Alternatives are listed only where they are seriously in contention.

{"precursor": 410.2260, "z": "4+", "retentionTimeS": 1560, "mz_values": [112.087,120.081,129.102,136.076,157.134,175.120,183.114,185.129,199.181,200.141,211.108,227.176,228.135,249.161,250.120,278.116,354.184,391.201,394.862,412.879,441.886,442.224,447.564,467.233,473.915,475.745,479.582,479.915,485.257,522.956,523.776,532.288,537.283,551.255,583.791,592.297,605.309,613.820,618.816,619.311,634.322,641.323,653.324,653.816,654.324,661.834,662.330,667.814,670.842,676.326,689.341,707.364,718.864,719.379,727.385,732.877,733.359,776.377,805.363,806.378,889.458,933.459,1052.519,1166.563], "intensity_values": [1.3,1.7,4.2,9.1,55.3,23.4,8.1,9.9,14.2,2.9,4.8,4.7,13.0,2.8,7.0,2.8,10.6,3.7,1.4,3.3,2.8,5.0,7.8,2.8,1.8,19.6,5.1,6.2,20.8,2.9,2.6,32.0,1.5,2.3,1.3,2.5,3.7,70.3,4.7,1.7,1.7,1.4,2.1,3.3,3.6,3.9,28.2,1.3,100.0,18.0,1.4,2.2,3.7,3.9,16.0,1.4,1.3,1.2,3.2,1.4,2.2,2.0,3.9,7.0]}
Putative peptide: ALLNYLKDRNFDR, very high
Formula: C73H116N22O21
Precursor error: +3.9 ppm
Protein match: Small ribosomal subunit protein uS15 (rpsO, A0A1M6B5L7)
Position in protein: 65-77
Precursor neutral mass: 1636.875 Da
Order taken from the database: K7-D8, N10-D12
Assignments: 670.84: y10^2, 613.82: y9^2, 157.13: a2, 532.29: y8^2, 662.33: y10-NH3^2, 175.12: y1, 485.26: y11^3, 475.75: y7^2, 727.39: y11^2, 199.18: LL-CO internal, 228.14: LN internal, 354.18: y5^2, 185.13: b2, 136.08: immonium Y, 447.56: y10^3, 250.12: NY-CO internal, 227.18: LL internal, 661.83: y10-H2O^2, 605.31: y9-NH3^2, 718.86: y11-NH3^2, 391.20: LNY internal, 805.36: y6-NH3, 200.14: LN-CO internal, 522.96: y12^3, 278.12: NY internal, 467.23: y7-NH3^2, 523.78: y8-NH3^2, 551.26: y4, 707.36: y5, 933.46: y7-NH3, 120.08: immonium F, 112.09: immonium R-NH3

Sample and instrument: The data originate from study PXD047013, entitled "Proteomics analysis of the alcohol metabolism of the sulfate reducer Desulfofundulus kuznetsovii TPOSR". The sample analysed here came from Desulfofundulus sp. TPOSR. Sample conditions: strain: TPOSR (DSM 110707); genome: GCF_011393055.1; material: cells; treatment: lactate (20 mM) as electron donor; time: mid-exponential phase. Digestion protease: trypsin. Acquisition: HCD on Orbitrap Exploris 480.